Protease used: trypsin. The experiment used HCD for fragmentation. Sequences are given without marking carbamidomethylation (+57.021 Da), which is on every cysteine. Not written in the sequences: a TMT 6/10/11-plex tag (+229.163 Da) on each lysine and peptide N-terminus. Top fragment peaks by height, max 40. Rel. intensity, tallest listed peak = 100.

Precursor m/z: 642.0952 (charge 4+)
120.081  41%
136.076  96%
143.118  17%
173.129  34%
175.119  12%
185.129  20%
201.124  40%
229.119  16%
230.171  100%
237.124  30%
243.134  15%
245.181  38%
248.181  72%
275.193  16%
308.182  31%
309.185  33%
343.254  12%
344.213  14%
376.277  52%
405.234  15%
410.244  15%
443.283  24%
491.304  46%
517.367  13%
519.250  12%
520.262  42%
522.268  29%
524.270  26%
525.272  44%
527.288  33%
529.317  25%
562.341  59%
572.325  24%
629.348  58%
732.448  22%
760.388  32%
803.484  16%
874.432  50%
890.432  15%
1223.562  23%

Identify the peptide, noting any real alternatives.
NVEGMNYADIEIALAGLADK (confidence 99%)

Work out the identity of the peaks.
[(376.28, "y1"), (491.30, "y2"), (562.34, "y3"), (732.45, "y5"), (803.48, "y6"), (344.21, "b1"), (443.28, "b2"), (572.33, "b3"), (629.35, "b4"), (760.39, "b5"), (874.43, "b6"), (1223.56, "b9"), (136.08, "imm. Y"), (230.17, "cleaved tag")]

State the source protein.
Dihydrolipoyllysine-residue succinyltransferase component of 2-oxoglutarate dehydrogenase complex, mitochondrial (Dlst, Q9VGQ1), residues 349 to 368.

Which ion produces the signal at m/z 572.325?
The ion b3 accounts for m/z 572.325: the first 3 residues (NVE), charge 1+.